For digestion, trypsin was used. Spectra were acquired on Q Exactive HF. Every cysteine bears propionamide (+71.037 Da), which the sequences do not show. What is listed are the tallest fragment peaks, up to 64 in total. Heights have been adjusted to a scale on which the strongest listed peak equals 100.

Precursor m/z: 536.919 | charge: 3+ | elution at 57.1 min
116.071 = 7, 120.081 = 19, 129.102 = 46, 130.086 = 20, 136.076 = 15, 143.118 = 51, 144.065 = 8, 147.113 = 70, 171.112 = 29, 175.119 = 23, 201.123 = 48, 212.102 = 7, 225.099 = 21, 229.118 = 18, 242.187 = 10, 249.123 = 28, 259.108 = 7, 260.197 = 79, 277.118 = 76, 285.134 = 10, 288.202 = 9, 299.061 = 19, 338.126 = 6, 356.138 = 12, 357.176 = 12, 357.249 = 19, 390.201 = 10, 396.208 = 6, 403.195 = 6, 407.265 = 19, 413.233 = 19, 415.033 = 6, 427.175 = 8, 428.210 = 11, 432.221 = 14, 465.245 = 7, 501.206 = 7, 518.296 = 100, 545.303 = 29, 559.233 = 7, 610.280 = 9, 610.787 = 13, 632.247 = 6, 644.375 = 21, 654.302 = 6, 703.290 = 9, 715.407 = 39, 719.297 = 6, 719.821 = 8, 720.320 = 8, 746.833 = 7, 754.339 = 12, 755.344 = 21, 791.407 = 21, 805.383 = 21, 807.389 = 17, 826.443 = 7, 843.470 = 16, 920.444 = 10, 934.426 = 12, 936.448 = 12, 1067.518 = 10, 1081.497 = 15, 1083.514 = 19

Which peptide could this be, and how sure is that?
VAM(+15.99)SHFEPNEYIR - 95%

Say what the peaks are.
120.08 -> imm. F | 136.08 -> imm. Y | 143.12 -> a2 | 171.11 -> b2 | 175.12 -> y1 | 288.20 -> y2 | 396.21 -> y6++ | 719.82 -> y11++ | 720.32 -> y11++ 13C | 746.83 -> y12-NH3++ | 755.34 -> y12++ | 791.41 -> y6 | 920.44 -> y7 | 1067.52 -> y8
Probable second peptide in the scan: DLQAVLQER, charge 2, m/z 536.29; its peaks: 229.12 -> b2 | 357.18 -> b3 | 428.21 -> b4 | 432.22 -> y3 | 545.30 -> y4 | 644.38 -> y5 | 715.41 -> y6 | 843.47 -> y7